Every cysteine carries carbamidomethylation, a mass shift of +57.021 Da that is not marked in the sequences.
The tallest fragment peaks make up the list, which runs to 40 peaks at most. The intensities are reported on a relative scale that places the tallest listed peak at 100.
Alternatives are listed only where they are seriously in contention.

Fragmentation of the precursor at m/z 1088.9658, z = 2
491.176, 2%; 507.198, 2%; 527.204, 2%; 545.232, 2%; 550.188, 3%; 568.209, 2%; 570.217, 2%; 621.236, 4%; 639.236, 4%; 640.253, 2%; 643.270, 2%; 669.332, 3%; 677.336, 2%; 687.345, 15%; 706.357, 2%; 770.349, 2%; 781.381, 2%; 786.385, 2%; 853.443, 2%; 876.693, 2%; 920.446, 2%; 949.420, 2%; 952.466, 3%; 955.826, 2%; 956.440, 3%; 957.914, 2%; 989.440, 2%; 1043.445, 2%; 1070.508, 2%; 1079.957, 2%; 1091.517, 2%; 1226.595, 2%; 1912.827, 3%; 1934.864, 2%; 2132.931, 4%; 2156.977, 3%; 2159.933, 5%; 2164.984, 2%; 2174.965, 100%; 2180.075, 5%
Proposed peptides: not identified
Measured neutral mass: 2175.917 Da

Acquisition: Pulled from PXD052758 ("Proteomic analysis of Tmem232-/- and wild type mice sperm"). In terms of species, the sample is from Mus musculus. Conditions of this sample: material: sperm from caudal epididymis; time: 8 weeks old; multiplexed genotypes: Tmem232 knockout and wild type. Digestion protease: trypsin. The spectra were recorded on timsTOF Pro. Charge deconvolution was applied to those fragments whose charge was readable.